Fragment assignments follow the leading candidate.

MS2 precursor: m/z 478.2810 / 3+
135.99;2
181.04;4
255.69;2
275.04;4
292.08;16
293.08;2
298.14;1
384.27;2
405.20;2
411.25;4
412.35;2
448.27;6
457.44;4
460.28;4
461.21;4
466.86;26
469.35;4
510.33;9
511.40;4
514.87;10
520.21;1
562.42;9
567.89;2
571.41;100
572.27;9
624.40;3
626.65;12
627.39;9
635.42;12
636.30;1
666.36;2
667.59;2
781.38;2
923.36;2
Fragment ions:
y3 +LFK[Label:2H(4)]	411.25
y4 +V	510.33
y6 +GV	666.36
y7 +D	781.38
y8^2 +K[Label:2H(4)]	457.44
y9^2 +D	514.87
y10^2 +L	571.41
y11^2 +Q	635.42
b2 +YQ	292.08
b3 +L	405.20
b8	923.36
y8-H2O^2	448.27
y10-H2O^2	562.42
y11-H2O^2	626.65
b2-NH3	275.04
a5	624.40
y4 13C	511.40
Possible peptides:
1) YQLDK[Label:2H(4)]DGVVLFK[Label:2H(4)]: near certain
Chemical formula: C67H97[2H]8N15O19 | Monoisotopic mass: 1431.8213 Da | Error: -0.1 ppm | Bond coverage: 8 of 11 | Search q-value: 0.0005 | Source protein: Protein disulfide-isomerase (P4HB, P07237) | Protein's organism: Homo sapiens | Measured neutral mass: 1431.821 Da

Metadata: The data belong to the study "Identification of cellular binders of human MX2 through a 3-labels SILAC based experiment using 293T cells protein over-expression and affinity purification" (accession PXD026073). This one is from Homo sapiens. Conditions of this sample: strain: 293T; material: cell lysate; extract: streptavidin affinity purification. Proteins were proteolysed with trypsin. The measurements were made on LTQ Orbitrap Velos. Fragment m/z values are accurate only to about 0.5.